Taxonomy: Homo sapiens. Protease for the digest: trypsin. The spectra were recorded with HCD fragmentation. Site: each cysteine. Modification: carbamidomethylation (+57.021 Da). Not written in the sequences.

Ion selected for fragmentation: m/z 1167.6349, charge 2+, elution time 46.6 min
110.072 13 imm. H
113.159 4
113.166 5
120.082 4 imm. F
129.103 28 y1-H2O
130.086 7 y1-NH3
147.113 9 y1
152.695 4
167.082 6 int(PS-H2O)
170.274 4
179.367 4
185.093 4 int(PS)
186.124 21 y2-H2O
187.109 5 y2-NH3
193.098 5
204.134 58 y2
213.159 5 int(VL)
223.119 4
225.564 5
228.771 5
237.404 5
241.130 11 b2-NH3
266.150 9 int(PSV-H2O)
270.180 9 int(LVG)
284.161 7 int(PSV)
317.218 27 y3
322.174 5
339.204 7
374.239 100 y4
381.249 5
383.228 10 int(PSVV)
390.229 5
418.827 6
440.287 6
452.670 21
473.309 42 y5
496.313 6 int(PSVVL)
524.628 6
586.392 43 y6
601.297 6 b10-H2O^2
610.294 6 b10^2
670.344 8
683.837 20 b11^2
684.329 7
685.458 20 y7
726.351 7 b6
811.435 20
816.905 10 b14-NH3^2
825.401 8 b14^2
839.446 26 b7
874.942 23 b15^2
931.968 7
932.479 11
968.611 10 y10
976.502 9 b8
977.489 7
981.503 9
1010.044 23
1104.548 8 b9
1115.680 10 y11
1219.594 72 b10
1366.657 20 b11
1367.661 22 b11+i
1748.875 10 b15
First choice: TRTFYGLHQDFPSVVLVGLGK
ID confidence: 99%
Modifications: none
Calculated mass: 2333.2532 Da
Matched intensity: 78%
Backbone bonds with an ion: 13 of 20
From protein: Cytosol aminopeptidase (LAP3, P28838)
Observed mass: 2333.255 Da
Residues the ladder does not order: T1-G6, P12-V14